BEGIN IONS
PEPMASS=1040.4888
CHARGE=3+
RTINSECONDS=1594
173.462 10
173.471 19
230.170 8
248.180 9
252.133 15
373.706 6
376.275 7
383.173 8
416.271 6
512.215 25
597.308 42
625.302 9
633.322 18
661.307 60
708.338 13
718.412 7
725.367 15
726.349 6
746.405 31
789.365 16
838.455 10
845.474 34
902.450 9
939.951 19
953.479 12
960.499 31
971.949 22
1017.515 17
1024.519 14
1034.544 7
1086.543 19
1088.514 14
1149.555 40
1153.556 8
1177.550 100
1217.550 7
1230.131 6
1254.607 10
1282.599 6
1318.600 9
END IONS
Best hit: (tmt)-SVGC(cam)IVDGC(cam)PPGMELTEADIQPQM(ox)NR
Estimated probability: 99%
Close rivals: none
Theoretical neutral mass: 3118.4395 Da
Mass error: +1.6 ppm
Bond coverage: 13 of 25
Protein's organism: Chaetomium thermophilum
Precursor neutral mass: 3118.445 Da
Identified fragments: {"y5": 661.307, "y6": 789.365, "y7": 902.450, "y9": 1088.514, "y10": 1217.550, "y11": 1318.600, "y17^2+": 971.949, "b2": 416.271, "b4": 633.322, "b5": 746.405, "b6": 845.474, "b7": 960.499, "b8": 1017.515, "b9": 1177.550, "y5-CH4SO": 597.308, "y6-CH4SO": 725.367, "y7-CH4SO": 838.455, "y8-CH4SO": 953.479, "y9-CH4SO": 1024.519, "y10-CH4SO": 1153.556, "y11-CH4SO": 1254.607, "y17-CH4SO^2+": 939.951, "a5": 718.412, "a9": 1149.555, "int PPG": 252.133, "int PPGM": 383.173, "int PPGME": 512.215, "int PPGMEL": 625.302, "tag ion": 230.170}

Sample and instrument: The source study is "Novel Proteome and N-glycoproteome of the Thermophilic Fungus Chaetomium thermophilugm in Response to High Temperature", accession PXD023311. Sample: Thermochaetoides thermophila. The sample: strain: CGMCC 3.17990; material: mycelium; medium: CCM medium; time: 3 days growth; temperature: 30, 50 and 55 °C mixed in one TMT set; fraction: 10. The proteins were cleaved with trypsin. Which instrument and fragmentation? Q Exactive Plus and HCD.